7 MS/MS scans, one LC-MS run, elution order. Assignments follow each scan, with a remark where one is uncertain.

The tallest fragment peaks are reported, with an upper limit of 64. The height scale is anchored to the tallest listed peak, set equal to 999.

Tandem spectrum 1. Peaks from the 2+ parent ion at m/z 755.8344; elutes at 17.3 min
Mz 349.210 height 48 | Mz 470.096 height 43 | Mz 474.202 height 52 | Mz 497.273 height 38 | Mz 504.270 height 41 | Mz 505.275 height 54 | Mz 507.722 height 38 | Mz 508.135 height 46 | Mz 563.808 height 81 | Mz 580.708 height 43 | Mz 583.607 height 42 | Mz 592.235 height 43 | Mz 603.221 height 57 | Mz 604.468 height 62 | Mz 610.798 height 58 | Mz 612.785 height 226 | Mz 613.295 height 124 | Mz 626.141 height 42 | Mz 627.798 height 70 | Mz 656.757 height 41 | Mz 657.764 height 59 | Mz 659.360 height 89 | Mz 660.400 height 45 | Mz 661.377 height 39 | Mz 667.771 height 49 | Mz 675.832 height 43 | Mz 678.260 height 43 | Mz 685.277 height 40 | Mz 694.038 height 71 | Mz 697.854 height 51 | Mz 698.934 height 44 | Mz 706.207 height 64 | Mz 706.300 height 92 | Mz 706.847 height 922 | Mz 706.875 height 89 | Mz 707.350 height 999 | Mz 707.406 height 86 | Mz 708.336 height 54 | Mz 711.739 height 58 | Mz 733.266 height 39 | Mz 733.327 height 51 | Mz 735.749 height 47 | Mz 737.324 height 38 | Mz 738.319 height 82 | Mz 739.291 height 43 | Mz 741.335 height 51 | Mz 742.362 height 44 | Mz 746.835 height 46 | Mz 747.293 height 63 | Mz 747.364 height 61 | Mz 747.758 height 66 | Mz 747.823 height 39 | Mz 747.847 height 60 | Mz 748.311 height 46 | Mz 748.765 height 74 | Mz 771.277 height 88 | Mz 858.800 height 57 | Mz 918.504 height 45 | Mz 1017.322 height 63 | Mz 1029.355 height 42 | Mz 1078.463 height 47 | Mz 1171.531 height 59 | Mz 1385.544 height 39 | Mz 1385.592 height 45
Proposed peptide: GNDPLTSS(+79.97)PGRSSR, tentative; or GNDPLTS(+79.97)SPGRSSR, speculative; or GNDPLT(+79.97)SSPGRSSR, speculative; or GNDPLTSSPGRS(+79.97)SR, speculative
The doubt is over which residue is modified.
Ion assignments (top candidate):
| m/z | ion |
|---|---|
| 707.350 | precursor-98^2+i |
| 706.847 | precursor-98^2 |
| 612.785 | y11^2 |
| 659.360 | y6 |
| 563.808 | y11-98^2 |
| 505.275 | y4 |
| 746.835 | precursor-18^2 |
| 507.722 | y9^2 |

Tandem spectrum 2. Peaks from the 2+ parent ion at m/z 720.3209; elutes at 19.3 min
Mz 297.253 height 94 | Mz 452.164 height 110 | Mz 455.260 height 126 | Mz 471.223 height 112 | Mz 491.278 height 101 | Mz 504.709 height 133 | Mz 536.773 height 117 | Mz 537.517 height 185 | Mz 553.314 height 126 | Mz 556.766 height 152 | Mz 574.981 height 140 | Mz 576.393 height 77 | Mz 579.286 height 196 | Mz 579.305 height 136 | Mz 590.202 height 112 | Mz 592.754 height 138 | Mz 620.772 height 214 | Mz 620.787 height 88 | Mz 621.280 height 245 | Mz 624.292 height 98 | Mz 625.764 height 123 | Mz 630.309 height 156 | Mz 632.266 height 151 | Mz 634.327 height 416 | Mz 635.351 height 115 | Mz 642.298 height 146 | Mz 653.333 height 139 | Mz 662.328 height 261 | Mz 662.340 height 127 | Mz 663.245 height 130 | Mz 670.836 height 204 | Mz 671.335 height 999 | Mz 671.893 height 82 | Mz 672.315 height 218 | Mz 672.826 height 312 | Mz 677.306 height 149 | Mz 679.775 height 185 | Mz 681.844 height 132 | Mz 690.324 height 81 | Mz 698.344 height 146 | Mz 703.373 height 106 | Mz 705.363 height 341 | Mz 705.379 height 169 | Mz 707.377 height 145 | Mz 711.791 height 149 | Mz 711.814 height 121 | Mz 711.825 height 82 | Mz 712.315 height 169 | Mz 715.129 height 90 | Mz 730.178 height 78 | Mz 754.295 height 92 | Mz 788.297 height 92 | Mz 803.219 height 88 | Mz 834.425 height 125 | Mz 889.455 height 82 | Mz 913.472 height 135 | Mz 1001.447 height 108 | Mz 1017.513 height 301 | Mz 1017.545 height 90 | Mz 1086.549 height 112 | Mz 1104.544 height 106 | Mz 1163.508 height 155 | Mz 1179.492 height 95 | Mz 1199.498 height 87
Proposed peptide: SPAS(+79.97)PSQAPYAQR, tentative; or S(+79.97)PASPSQAPYAQR, speculative
The doubt is over which residue is modified.
Ion assignments (top candidate):
| m/z | ion |
|---|---|
| 671.335 | precursor-98^2 |
| 634.327 | y5 |
| 705.363 | y6 |
| 1017.513 | y9 |
| 579.286 | y11-98^2 |
| 712.315 | precursor-17^2+i |
| 592.754 | y10^2 |
| 711.814 | precursor-17^2 |
| 1086.549 | y10-98 |
| 788.297 | b8-18 |

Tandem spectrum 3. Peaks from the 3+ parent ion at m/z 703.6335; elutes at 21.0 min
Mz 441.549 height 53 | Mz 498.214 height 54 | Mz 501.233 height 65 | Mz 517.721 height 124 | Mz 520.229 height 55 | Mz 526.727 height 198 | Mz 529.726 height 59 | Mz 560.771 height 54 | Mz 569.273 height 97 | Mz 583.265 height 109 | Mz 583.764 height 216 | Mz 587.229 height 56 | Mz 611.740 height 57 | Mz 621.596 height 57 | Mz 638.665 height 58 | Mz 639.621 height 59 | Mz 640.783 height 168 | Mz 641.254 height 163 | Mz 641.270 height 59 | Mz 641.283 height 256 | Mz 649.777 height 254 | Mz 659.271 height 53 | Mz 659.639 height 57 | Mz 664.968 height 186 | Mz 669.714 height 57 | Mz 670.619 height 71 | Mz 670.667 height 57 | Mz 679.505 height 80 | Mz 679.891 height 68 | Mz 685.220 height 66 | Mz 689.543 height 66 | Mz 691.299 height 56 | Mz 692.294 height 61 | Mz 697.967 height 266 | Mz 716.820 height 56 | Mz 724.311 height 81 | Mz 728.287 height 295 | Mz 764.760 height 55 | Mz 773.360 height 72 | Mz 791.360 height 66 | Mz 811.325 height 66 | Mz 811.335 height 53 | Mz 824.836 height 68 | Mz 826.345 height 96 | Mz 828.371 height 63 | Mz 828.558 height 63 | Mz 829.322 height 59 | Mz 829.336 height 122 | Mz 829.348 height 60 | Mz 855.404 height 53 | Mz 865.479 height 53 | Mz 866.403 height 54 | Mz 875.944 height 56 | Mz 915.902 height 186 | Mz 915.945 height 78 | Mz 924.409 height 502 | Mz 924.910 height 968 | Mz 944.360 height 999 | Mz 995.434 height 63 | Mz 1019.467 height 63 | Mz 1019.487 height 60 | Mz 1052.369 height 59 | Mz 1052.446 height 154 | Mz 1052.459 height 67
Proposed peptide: TC(+57.02)PVHESPSGIDTSETS(+79.97)PK, good; or TC(+57.02)PVHESPSGIDTSET(+79.97)SPK, speculative
The doubt is over which residue is modified.
Ion assignments (top candidate):
| m/z | ion |
|---|---|
| 944.360 | y8 |
| 924.910 | y17^2+i |
| 924.409 | y17^2 |
| 728.287 | y6 |
| 697.967 | precursor-17^3 |
| 641.283 | b12^2+i |
| 649.777 | y12^2 |
| 526.727 | b10^2 |
| 915.902 | y17-17^2 |
| 640.783 | b12^2 |
| 641.254 | y5 |
| 1052.446 | b10 |
| 517.721 | b10-18^2 |
| 829.336 | y7 |
| 583.265 | b11^2 |
| 826.345 | y15^2 |
| 724.311 | b6 |
| 811.325 | y7-18 |
| 995.434 | b9 |
| 641.270 | y12-17^2 |
| 691.299 | b13^2 |
| 520.229 | y9-18^2 |
| 498.214 | b9^2 |
| 811.335 | b7 |

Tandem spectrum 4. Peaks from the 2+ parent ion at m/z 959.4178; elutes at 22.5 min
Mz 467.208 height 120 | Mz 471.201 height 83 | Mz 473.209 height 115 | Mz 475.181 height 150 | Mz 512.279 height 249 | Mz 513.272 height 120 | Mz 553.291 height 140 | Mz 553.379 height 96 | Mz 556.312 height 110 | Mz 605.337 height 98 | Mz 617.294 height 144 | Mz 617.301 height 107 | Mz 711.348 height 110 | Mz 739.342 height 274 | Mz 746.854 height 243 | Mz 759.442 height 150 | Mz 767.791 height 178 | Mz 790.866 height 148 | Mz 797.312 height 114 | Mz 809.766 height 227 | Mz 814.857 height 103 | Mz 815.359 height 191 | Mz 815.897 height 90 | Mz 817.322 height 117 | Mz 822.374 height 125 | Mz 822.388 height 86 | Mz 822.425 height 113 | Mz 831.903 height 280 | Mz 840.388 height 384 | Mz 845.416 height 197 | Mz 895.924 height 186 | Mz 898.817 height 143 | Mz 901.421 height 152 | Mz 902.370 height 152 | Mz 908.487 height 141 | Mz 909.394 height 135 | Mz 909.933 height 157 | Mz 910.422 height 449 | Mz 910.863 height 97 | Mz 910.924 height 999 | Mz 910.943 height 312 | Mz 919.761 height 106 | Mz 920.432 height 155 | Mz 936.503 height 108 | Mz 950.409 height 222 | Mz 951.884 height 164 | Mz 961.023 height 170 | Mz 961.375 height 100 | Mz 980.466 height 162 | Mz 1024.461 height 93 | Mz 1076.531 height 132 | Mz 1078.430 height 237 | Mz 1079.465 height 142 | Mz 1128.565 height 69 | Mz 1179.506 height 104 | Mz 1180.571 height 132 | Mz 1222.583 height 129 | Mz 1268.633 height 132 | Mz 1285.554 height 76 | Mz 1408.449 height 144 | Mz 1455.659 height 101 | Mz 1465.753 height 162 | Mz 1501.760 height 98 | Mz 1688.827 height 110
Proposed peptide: KGSLSS(+79.97)VTPSPT(+79.97)PENEK, speculative; or KGSLS(+79.97)SVTPSPT(+79.97)PENEK, speculative; or KGS(+79.97)LSSVTPSPT(+79.97)PENEK, speculative
The doubt is over which residue is modified.
Ion assignments (top candidate):
| m/z | ion |
|---|---|
| 910.422 | precursor-98^2 |
| 840.388 | b8 |
| 739.342 | b7 |
| 512.279 | b11-98^2 |
| 1078.430 | y9 |
| 950.409 | precursor-18^2 |
| 980.466 | y9-98 |
| 1180.571 | y11-98 |
| 822.374 | b8-18 |
| 797.312 | y6 |
| 711.348 | a7 |
| 1179.506 | y10 |
| 1024.461 | b10 |

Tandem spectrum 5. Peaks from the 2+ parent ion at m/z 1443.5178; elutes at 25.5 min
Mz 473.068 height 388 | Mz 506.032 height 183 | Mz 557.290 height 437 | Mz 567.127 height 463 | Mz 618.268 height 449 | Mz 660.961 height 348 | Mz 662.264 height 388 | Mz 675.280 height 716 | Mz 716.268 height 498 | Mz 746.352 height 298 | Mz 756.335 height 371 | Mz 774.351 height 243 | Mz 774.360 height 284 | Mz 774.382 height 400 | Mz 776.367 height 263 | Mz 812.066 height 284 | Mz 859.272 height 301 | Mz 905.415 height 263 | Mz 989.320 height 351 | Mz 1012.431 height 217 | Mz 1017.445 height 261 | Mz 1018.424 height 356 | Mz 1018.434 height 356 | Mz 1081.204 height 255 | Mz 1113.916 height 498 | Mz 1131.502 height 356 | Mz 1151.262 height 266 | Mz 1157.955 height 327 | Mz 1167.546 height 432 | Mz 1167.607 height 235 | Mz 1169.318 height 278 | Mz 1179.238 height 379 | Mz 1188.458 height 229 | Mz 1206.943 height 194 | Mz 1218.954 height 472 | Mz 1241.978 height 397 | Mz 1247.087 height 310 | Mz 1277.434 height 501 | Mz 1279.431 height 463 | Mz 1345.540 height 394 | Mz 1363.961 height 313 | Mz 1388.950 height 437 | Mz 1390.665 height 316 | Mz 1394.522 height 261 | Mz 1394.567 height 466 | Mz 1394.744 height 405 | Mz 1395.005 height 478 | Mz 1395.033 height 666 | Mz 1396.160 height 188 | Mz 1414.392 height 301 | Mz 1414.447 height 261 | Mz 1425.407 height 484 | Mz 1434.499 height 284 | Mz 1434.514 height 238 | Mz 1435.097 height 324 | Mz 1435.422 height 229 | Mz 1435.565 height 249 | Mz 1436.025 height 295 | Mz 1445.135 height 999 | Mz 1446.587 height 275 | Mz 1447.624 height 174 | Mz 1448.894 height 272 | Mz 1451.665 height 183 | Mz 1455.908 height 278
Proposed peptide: TEDESLVENNDNIDET(+79.97)EGS(+79.97)EEDDK, good
Ion assignments:
| m/z | ion |
|---|---|
| 675.280 | b6 |
| 1113.916 | y19-98^2 |
| 756.335 | b7-18 |
| 1131.502 | b10 |
| 859.272 | y7 |
| 746.352 | a7 |
| 1169.318 | y9 |
| 1017.445 | b9 |
| 1394.522 | precursor-98^2 |
| 774.351 | b7 |
| 1434.514 | precursor-18^2 |

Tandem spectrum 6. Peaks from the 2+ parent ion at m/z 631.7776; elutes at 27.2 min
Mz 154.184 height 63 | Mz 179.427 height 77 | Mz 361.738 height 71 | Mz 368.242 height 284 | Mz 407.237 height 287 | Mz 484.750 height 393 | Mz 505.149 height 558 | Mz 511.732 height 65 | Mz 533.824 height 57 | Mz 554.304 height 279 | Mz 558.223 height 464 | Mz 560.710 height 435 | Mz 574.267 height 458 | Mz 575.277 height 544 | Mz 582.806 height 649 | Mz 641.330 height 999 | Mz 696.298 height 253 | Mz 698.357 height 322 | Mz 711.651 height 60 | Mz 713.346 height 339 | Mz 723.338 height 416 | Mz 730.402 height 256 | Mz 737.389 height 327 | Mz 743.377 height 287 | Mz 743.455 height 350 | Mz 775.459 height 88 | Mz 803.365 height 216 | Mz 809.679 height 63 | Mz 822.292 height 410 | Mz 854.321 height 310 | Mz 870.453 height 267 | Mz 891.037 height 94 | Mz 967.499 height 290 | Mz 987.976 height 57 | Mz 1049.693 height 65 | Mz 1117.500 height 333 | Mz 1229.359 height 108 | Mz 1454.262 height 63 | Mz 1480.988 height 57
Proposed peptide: QS(+79.97)PQTSFPYK, good
Ion assignments:
| m/z | ion |
|---|---|
| 641.330 | y5 |
| 967.499 | y8 |
| 407.237 | y3 |
| 554.304 | y4 |

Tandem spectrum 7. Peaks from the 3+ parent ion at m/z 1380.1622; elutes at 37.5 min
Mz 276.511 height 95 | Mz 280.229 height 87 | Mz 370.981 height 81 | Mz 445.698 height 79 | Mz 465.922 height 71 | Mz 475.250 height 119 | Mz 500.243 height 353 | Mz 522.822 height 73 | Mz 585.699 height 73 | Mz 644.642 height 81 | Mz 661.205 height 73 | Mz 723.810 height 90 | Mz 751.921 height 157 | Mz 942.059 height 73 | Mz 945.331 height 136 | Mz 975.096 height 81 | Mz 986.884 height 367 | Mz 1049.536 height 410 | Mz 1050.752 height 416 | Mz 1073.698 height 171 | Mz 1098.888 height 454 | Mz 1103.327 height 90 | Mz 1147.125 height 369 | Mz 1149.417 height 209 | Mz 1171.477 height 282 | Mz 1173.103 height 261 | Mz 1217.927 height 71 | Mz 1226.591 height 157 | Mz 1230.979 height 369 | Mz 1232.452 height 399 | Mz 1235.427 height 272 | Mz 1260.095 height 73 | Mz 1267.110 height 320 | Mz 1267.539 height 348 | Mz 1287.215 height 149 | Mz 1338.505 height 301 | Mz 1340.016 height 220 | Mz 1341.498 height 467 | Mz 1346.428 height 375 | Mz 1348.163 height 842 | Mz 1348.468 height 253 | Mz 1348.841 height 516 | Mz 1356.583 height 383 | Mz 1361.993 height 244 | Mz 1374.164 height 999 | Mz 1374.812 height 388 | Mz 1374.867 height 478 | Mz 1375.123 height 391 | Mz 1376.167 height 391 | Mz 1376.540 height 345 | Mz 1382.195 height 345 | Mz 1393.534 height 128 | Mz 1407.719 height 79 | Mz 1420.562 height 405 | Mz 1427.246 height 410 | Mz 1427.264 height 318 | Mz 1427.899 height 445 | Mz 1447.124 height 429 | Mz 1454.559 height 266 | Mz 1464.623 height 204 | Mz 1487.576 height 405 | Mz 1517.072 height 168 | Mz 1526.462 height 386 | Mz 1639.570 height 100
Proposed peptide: EDEDGMANEDELDNTYTGS(+79.97)GDEDALS(+79.97)EEDDELGEAAK, speculative; or EDEDGMANEDELDNTYT(+79.97)GSGDEDALS(+79.97)EEDDELGEAAK, speculative; or EDEDGMANEDELDNTY(+79.97)TGSGDEDALS(+79.97)EEDDELGEAAK, speculative
The doubt is over which residue is modified.
Ion assignments (top candidate):
| m/z | ion |
|---|---|
| 1374.164 | precursor-18^3 |
| 1098.888 | y20^2 |
| 986.884 | y18^2 |
| 1338.505 | y24^2 |
| 1348.468 | b12 |
| 1149.417 | y21^2 |
| 1517.072 | y27^2 |
| 475.250 | y5 |

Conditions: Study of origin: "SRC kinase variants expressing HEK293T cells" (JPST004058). This one is from Homo sapiens. enzyme=trypsin.